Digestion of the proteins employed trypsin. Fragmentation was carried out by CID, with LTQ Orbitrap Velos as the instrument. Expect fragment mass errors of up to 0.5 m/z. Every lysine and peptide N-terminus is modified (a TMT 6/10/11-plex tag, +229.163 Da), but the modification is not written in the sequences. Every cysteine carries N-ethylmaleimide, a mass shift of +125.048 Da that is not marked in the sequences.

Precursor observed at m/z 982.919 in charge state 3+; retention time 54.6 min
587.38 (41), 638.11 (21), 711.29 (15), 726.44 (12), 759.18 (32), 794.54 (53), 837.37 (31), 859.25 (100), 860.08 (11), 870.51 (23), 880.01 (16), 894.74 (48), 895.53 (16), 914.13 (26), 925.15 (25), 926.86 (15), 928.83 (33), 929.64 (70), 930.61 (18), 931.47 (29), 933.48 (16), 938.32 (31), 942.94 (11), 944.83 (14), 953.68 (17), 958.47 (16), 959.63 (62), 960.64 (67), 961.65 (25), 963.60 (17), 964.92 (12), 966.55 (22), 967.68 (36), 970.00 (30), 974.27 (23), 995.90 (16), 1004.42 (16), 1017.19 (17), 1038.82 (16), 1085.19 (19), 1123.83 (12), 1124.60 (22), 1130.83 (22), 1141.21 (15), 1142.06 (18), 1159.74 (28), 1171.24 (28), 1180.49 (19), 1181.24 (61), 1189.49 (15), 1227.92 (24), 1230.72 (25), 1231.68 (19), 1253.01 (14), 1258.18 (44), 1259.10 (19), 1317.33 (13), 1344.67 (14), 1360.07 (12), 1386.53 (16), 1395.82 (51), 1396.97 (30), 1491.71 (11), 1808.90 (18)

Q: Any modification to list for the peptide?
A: No, none to report.

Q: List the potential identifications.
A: KPYVVNDLEAEASLPEKK [very high]

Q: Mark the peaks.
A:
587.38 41 b1
638.11 21 b7 2+
711.29 15 ?
726.44 12 ?
759.18 32 b9 2+
794.54 53 b10 2+
837.37 31 y11 2+
859.25 100 b11 2+
860.08 11 ?
870.51 23 ?
880.01 16 ?
894.74 48 y12 2+ or b12 2+
895.53 16 ?
914.13 26 ?
925.15 25 ?
926.86 15 ?
928.83 33 ?
929.64 70 ?
930.61 18 ?
931.47 29 ?
933.48 16 ?
938.32 31 b13 2+
942.94 11 ?
944.83 14 ?
953.68 17 ?
958.47 16 ?
959.63 62 y4
960.64 67 ?
961.65 25 ?
963.60 17 ?
964.92 12 ?
966.55 22 ?
967.68 36 ?
970.00 30 ?
974.27 23 ?
995.90 16 ?
1004.42 16 ?
1017.19 17 ?
1038.82 16 ?
1085.19 19 ?
1123.83 12 ?
1124.60 22 ?
1130.83 22 ?
1141.21 15 ?
1142.06 18 ?
1159.74 28 y6 or b6
1171.24 28 ?
1180.49 19 ?
1181.24 61 ?
1189.49 15 ?
1227.92 24 ?
1230.72 25 y7
1231.68 19 y7 M+1
1253.01 14 ?
1258.18 44 ?
1259.10 19 ?
1317.33 13 ?
1344.67 14 ?
1360.07 12 ?
1386.53 16 ?
1395.82 51 ?
1396.97 30 ?
1491.71 11 ?
1808.90 18 ?